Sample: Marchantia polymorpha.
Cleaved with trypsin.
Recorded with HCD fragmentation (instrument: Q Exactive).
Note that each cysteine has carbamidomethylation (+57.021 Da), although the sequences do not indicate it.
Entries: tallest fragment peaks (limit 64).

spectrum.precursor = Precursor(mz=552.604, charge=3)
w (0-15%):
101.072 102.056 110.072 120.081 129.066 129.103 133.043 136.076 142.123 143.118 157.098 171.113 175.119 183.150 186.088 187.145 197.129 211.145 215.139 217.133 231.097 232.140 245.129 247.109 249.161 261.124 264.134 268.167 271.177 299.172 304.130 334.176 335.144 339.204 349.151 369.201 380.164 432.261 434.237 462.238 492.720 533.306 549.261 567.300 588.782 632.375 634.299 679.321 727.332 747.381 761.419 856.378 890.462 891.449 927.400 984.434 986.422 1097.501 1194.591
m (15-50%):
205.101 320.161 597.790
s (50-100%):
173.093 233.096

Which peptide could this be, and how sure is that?
IGQYPIGAECPTHGR 99%

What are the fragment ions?
ion	m/z
imm Q	101.072
imm E	102.056
imm H	110.072
imm C(cam)	133.043
imm Y	136.076
a2	143.118
b2	171.113
y1	175.119
y2	232.140
int(PIG)	268.167
a3	271.177
b3	299.172
int(PIGA)	339.204
int(GQY)	349.151
y3	369.201
b4	462.238
y9²⁺	492.720
y10²⁺	549.261
y5	567.300
y11-H2O²⁺	588.782
y11²⁺	597.790
y12²⁺	679.321
y6	727.332
y7	856.378
y9	984.434

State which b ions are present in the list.
b2, b3 and b4.